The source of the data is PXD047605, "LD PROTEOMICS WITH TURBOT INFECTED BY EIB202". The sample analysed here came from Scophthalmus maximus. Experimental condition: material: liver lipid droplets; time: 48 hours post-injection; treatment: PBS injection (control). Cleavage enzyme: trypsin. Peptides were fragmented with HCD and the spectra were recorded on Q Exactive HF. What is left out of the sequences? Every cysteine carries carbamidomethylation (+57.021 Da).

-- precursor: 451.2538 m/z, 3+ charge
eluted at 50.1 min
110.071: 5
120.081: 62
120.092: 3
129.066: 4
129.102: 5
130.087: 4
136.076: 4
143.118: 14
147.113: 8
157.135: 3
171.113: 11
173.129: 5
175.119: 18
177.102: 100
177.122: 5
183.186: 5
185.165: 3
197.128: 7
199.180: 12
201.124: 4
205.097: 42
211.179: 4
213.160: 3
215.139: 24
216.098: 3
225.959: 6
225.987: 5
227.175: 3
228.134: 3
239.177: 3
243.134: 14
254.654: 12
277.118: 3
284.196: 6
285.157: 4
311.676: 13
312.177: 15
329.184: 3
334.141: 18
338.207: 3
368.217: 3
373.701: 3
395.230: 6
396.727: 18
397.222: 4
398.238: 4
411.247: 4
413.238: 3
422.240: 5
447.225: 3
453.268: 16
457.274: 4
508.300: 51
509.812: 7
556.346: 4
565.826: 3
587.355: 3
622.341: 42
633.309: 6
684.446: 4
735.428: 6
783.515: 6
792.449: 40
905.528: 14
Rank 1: GFEILGLNPVHR, about even, 50%; else GFEILGINPVHR, about even, 50%
Leucine and isoleucine cannot be told apart here.
Measured neutral mass: 1350.740 Da
Ions assigned under the best match: {"110.071": "imm. H", "120.081": "imm. F", "143.118": "int(LG-CO)", "171.113": "int(LG)", "175.119": "y1+", "177.102": "a2+", "197.128": "int(PV)", "199.180": "int(IL-CO)", "205.097": "b2+", "215.139": "int(EI-CO)", "227.175": "int(IL)", "228.134": "int(LN)", "243.134": "int(EI)", "254.654": "y4++", "277.118": "int(FE)", "284.196": "int(ILG)", "285.157": "int(GLN)", "311.676": "y5++", "312.177": "y2+", "334.141": "b3+", "368.217": "y6++", "396.727": "y7++", "398.238": "int(LGLN)", "411.247": "y3+", "413.238": "int(EILG)", "447.225": "b4+", "453.268": "y8++", "508.300": "y4+", "509.812": "y9++", "565.826": "y10-NH3++", "622.341": "y5+", "735.428": "y6+", "792.449": "y7+", "905.528": "y8+"}